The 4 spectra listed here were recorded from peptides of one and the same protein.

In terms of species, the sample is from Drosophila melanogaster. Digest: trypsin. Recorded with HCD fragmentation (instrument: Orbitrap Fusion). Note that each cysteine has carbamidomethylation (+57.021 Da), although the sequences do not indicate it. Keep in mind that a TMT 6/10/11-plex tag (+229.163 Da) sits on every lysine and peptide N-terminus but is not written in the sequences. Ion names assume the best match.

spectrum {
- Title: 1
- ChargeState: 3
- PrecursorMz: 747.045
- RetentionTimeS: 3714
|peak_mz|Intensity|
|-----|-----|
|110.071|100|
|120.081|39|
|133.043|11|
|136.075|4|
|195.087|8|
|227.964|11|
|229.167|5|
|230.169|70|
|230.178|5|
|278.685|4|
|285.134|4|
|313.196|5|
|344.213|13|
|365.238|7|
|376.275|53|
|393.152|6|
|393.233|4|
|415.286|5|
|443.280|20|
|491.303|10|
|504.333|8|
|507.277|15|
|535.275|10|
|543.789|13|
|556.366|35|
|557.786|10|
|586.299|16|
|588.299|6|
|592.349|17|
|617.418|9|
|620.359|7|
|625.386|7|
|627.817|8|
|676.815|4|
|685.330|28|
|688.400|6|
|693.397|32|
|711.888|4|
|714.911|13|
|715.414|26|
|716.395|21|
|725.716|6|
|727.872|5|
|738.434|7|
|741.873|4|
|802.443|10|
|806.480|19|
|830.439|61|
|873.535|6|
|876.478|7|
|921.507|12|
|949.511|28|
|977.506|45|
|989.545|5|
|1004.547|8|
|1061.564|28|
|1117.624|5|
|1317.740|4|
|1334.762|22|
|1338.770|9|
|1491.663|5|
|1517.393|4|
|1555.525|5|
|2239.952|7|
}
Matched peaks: 376.28 = y1 +K; 491.30 = y2 +D; 592.35 = y3 +T; 693.40 = y4 +T; 806.48 = y5 +L; 921.51 = y6 +D; 344.21 = b1 +N; 443.28 = b2 +V; 556.37 = b3 +L; 716.40 = b4 +C; 830.44 = b5 +N; 977.51 = b6 +F; 557.79 = b7²⁺ +H; 586.30 = b8²⁺ +G; 1004.55 = y7-CH4SO; 1061.56 = y8-CH4SO; 415.29 = a2; 688.40 = a4; 802.44 = a5; 949.51 = a6; 725.72 = prec-CH4SO³⁺; 195.09 = internal HG; 285.13 = internal FH; 110.07 = immonium H; 120.08 = immonium F; 133.04 = immonium C(cam); 230.17 = cleaved tag
Possible peptides:
- NVLCNFHGM[Oxidation]DLTTDK (confidence 99%)

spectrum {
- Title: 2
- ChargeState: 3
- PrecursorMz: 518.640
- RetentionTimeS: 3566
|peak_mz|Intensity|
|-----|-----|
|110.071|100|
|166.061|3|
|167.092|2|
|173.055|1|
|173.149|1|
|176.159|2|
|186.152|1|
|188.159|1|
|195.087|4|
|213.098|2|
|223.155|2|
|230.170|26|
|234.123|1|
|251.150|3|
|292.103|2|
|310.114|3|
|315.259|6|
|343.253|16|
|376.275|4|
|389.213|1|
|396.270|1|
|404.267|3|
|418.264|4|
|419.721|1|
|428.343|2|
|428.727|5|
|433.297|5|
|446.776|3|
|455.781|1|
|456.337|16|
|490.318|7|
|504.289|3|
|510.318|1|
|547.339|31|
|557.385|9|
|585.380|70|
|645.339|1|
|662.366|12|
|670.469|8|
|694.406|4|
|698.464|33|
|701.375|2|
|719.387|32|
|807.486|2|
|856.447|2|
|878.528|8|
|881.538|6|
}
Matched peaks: 376.28 = y1 +K; 433.30 = y2 +G; 490.32 = y3 +G; 547.34 = y4 +G; 662.37 = y5 +D; 719.39 = y6 +G; 856.45 = y7 +H; 428.73 = y7²⁺; 343.25 = b1 +L; 456.34 = b2 +L; 585.38 = b3 +E; 698.46 = b4 +L; 418.26 = b5²⁺ +H; 446.78 = b6²⁺ +G; 504.29 = b7²⁺ +D; 645.34 = y5-NH3; 701.38 = y6-H2O; 419.72 = y7-H2O²⁺; 315.26 = a1; 428.34 = a2; 557.39 = a3; 670.47 = a4; 167.09 = internal HG-CO; 173.06 = internal GD; 195.09 = internal HG; 223.16 = internal LH-CO; 251.15 = internal LH; 310.11 = internal HGD; 110.07 = immonium H; 230.17 = cleaved tag
Possible peptides:
- LLELHGDGGGK (confidence 99%)

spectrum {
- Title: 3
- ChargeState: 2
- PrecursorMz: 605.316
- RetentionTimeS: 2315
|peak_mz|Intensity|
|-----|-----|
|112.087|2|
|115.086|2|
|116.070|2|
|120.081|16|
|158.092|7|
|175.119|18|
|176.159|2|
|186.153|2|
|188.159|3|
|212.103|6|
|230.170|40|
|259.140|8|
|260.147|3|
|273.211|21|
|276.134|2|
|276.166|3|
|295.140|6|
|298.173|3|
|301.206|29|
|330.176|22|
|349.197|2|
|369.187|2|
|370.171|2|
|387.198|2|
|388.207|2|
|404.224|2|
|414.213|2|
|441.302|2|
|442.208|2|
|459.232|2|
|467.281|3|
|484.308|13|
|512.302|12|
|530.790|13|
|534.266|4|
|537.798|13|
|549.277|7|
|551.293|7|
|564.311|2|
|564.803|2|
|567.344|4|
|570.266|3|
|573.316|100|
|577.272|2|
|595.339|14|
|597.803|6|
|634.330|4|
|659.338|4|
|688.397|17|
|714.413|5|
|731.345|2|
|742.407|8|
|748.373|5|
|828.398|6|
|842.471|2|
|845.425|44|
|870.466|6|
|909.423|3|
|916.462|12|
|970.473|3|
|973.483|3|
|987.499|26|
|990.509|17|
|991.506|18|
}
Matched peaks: 175.12 = y1 +R; 276.17 = y2 +T; 404.22 = y3 +Q; 551.29 = y4 +F; 909.42 = y7 +PNM[Oxidation]; 301.21 = b1 +A; 512.30 = b3 +PN; 659.34 = b4 +M[Oxidation]; 158.09 = y1-NH3; 259.14 = y2-NH3; 387.20 = y3-NH3; 534.27 = y4-NH3; 634.33 = y5-CH4SO; 748.37 = y6-CH4SO; 845.43 = y7-CH4SO; 595.34 = b4-CH4SO; 742.41 = b5-CH4SO; 870.47 = b6-CH4SO; 273.21 = a1; 484.31 = a3; 573.32 = prec-CH4SO²⁺; 112.09 = immonium R-NH3; 120.08 = immonium F; 230.17 = cleaved tag
Possible peptides:
- APNM[Oxidation]FQTR (confidence 99%)

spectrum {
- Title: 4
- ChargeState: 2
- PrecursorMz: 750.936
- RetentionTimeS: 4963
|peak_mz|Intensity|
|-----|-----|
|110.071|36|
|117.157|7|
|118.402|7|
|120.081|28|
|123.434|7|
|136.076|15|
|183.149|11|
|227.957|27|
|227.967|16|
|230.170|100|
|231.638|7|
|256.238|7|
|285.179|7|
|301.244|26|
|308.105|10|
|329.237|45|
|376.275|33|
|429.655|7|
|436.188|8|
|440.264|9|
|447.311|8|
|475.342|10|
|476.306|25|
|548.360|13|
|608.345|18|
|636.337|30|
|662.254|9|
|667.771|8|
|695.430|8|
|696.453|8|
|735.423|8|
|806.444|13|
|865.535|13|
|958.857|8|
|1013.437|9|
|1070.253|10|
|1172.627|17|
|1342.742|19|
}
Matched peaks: 376.28 = y1 +K; 447.31 = y2 +A; 548.36 = y3 +T; 695.43 = y4 +F; 865.54 = y6 +IG; 1172.63 = y8 +FC; 329.24 = b1 +V; 476.31 = b2 +F; 636.34 = b3 +C; 806.44 = b5 +IG; 735.42 = y5-NH3; 301.24 = a1; 608.35 = a3; 308.11 = internal FC; 120.08 = immonium F; 230.17 = cleaved tag
Possible peptides:
- VFCIGFTAK (confidence 99%)

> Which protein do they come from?
Small ribosomal subunit protein eS1 (RpS3A, P55830).

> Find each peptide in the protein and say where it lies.
APNMFQTR (35-42), NVLCNFHGMDLTTDK (98-112), VFCIGFTAK (140-148), LLELHGDGGGK (231-241).

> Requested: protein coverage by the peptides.
43 of 268 residues covered (16%).